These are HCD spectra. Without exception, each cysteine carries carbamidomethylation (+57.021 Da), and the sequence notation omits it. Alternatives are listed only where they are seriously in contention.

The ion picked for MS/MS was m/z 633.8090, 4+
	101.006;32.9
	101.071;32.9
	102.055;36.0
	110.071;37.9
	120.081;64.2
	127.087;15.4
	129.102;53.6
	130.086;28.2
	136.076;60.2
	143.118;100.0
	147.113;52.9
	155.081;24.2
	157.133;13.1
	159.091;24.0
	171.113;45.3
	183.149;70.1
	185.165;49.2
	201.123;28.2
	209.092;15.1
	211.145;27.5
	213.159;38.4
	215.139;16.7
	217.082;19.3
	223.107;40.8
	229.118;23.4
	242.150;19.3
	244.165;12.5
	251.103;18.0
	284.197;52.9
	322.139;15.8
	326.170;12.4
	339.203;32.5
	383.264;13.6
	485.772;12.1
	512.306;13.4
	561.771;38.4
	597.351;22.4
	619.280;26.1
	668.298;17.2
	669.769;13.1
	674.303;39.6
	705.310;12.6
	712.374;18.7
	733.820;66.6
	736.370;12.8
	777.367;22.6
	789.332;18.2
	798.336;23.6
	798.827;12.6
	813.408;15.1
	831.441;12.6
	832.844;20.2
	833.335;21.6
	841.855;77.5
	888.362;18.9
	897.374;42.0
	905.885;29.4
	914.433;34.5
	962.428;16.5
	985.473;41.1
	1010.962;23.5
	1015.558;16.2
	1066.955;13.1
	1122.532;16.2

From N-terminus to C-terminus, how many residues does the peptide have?
The peptide is 23 residues long.

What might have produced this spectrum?
GIIVEPIQSEGGDN(+0.98)HASDDFFRK
Estimated confidence: confident

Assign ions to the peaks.
m/z 101.071: immonium Q
m/z 102.055: immonium E
m/z 110.071: immonium H
m/z 120.081: immonium F
m/z 129.102: y1-H2O
m/z 130.086: y1-NH3
m/z 143.118: a2
m/z 147.113: y1
m/z 171.113: b2
m/z 183.149: int(PI-CO)
m/z 185.165: int(IV-CO)
m/z 201.123: int(VE-CO)
m/z 211.145: int(PI)
m/z 213.159: int(IV)
m/z 217.082: int(SE)
m/z 229.118: int(VE)
m/z 242.150: int(IQ)
m/z 284.197: b3
m/z 326.170: int(VEP)
m/z 339.203: int(PIQ)
m/z 383.264: b4
m/z 512.306: b5
m/z 561.771: y9++
m/z 597.351: y4
m/z 619.280: y10++
m/z 674.303: y18+++
m/z 705.310: y12++
m/z 712.374: y5
m/z 733.820: y13++
m/z 789.332: y14-H2O++
m/z 798.336: y14++
m/z 832.844: y15-H2O++
m/z 833.335: y15-NH3++
m/z 841.855: y15++
m/z 897.374: y16-NH3++
m/z 905.885: y16++
m/z 914.433: y7
m/z 962.428: y17++
m/z 985.473: y8
m/z 1010.962: y18++
m/z 1066.955: y19-NH3++
m/z 1122.532: y9

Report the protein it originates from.
4-aminobutyrate aminotransferase, mitochondrial (ABAT, P80404), residues 289 to 311.

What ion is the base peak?
m/z 143.118 corresponds to a2, i.e. the first 2 residues (GI), charge 1+, minus CO.

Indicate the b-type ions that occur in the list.
b2, b3, b4 and b5.